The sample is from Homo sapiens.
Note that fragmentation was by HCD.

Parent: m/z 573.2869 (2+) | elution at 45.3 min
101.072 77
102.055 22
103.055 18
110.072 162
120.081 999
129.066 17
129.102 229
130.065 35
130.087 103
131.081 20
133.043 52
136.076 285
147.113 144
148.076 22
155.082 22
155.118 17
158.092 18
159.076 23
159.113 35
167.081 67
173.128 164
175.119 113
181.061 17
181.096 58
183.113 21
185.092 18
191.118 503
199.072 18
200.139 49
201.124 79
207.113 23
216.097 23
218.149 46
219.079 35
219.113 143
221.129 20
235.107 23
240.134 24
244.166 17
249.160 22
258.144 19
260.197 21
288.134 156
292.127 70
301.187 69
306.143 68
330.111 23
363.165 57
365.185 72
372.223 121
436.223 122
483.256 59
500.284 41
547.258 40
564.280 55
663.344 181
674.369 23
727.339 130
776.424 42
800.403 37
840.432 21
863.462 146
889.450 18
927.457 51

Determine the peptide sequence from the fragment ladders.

The 2+ precursor at m/z 573.2869 corresponds to a neutral mass of 1144.559 Da.

The y series goes from the C-terminus, and its starting value is water plus a proton (19.018):
y1 147.113: +128.095 = K
y2 218.149: +71.036 = A
y3 365.185: +147.036 = M(+15.99)
y4 436.223: +71.038 = A
y5 564.280: +128.057 = Q
y6 727.339: +163.059 = Y
y7 840.432: +113.093 = L/I
y8 927.457: +87.025 = S
Gap between the last y ion and the whole peptide (MH+): 218.11 = a gap that could be A + F

b-ion ladder, read starting at the N-terminus, from a single proton (1.007):
b2 219.113: +218.106 = a gap that could be A + F
b3 306.143: +87.030 = S

These steps get as far as <218.106>SLYQAM[Oxidation]AK, leaving the gaps open. Mass does not tell L from I, so L stands for either.

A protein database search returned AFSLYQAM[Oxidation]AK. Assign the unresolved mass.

AF weighs 218.106, for the gap of 218.106.
Whole peptide: calculated 1144.559 Da, measured 1144.559.

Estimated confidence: very high
Matched peaks: {"Q immonium": 101.07, "F immonium": 120.08, "y1-H2O": 129.10, "y1-NH3": 130.09, "Y immonium": 136.08, "y1": 147.11, "a2": 191.12, "y2-H2O": 200.14, "y2-NH3": 201.12, "int(FS-CO)": 207.11, "y2": 218.15, "int(AM[Oxidation])": 219.08, "b2": 219.11, "int(FS)": 235.11, "b3-H2O": 288.13, "int(YQ)": 292.13, "y3-CH4SO": 301.19, "b3": 306.14, "int(YQA)": 363.17, "y3": 365.19, "y4-CH4SO": 372.22, "y4": 436.22, "y5-CH4SO": 500.28, "y5-NH3": 547.26, "y5": 564.28, "y6-CH4SO": 663.34, "y6": 727.34, "y7": 840.43, "y8-CH4SO": 863.46, "y8": 927.46}